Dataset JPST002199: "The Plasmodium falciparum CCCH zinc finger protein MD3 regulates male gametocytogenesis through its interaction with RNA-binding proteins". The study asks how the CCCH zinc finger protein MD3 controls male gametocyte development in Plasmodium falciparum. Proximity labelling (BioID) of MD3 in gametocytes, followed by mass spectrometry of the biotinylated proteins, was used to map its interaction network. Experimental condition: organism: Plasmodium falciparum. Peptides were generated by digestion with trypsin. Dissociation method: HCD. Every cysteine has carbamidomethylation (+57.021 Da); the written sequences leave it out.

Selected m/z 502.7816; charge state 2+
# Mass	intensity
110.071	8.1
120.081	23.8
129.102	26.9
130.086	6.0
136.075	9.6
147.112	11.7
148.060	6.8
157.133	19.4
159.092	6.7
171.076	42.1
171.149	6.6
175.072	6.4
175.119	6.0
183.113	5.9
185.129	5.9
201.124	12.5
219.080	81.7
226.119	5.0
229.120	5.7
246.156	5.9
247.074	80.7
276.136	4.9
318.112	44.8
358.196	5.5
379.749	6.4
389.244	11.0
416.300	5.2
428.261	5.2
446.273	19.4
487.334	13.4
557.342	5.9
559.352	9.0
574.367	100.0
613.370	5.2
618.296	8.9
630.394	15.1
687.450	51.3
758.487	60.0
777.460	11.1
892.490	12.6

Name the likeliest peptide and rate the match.
DMAISALRK
Estimated confidence: near certain, 99%
Lower-ranked matches: none close

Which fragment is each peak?
574.37: y5
219.08: a2
247.07: b2
758.49: y7
687.45: y6
318.11: b3
129.10: y1-H2O
157.13: AI-CO internal
487.33: y4
201.12: IS internal
147.11: y1
379.75: y7^2
130.09: y1-NH3
183.11: IS-H2O internal
185.13: AI internal
557.34: y5-NH3
416.30: y3
428.26: SALR internal

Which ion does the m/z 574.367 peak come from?
m/z 574.367 is y5: the last 5 residues (SALRK), charge 1+.

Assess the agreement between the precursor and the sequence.
theoretical_mz=502.7815; error=+0.2 ppm.